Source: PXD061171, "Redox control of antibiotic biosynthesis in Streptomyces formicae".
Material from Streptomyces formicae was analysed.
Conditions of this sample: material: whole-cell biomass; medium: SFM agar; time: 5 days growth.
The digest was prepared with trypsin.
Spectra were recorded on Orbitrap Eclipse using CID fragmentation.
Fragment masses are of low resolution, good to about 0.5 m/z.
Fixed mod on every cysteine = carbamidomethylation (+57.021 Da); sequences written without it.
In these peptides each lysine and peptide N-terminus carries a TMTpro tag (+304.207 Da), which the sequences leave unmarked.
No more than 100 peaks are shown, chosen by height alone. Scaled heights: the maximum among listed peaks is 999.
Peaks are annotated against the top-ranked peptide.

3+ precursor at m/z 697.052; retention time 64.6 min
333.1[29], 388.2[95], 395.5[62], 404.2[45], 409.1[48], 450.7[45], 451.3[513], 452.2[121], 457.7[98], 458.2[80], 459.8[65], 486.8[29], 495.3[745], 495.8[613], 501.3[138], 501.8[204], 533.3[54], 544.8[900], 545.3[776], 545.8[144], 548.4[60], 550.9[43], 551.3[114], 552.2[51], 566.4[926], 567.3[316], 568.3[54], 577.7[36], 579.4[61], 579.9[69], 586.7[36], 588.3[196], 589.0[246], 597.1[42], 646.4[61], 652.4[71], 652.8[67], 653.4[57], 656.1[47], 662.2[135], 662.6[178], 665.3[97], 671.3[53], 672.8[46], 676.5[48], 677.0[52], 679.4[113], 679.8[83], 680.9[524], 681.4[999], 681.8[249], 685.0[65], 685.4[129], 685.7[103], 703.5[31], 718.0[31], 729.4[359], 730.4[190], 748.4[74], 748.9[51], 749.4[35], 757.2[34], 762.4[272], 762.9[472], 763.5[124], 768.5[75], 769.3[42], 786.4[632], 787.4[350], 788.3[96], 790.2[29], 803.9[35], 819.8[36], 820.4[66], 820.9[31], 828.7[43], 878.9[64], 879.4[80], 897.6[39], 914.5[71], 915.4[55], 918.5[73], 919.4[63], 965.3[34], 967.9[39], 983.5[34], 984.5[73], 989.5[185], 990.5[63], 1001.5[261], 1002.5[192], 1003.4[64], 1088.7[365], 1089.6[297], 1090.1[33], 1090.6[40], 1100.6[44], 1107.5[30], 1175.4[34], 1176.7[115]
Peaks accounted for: 451.3 is y1 +K, 566.4 is y2 +D, 729.4 is y3 +Y, 786.4 is y4 +G, 914.5 is y5 +Q, 457.7 is y5++, 1001.5 is y6 +S, 501.3 is y6++, 1100.6 is y7 +V, 551.3 is y7++, 404.2 is b1 +V, 533.3 is b2 +E, 646.4 is b3 +L, 703.5 is b4 +G, 918.5 is b6 +SQ, 989.5 is b7 +A, 495.3 is b7++, 1088.7 is b8 +V, 544.8 is b8++, 588.3 is b9++ +S, 652.4 is b10++ +Q, 681.4 is b11++ +G, 762.9 is b12++ +Y, 768.5 is y4-H2O, 983.5 is y6-H2O, 984.5 is y6-NH3, 452.2 is y1 isotope, 567.3 is y2 isotope, 730.4 is y3 isotope, 769.3 is y4-H2O isotope, 787.4 is y4 isotope, 990.5 is b7 isotope, 1002.5 is y6 isotope, 1089.6 is b8 isotope
Rank 1: VELGSQAVSQGYDK (99%)
Elemental formula: C79[13C]14H151N19[15N]4O30; Theoretical neutral mass: 2088.1348 Da; Intensity explained: 58%; Bonds covered: 12 of 13; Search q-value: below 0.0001; Protein's organism: Streptomyces formicae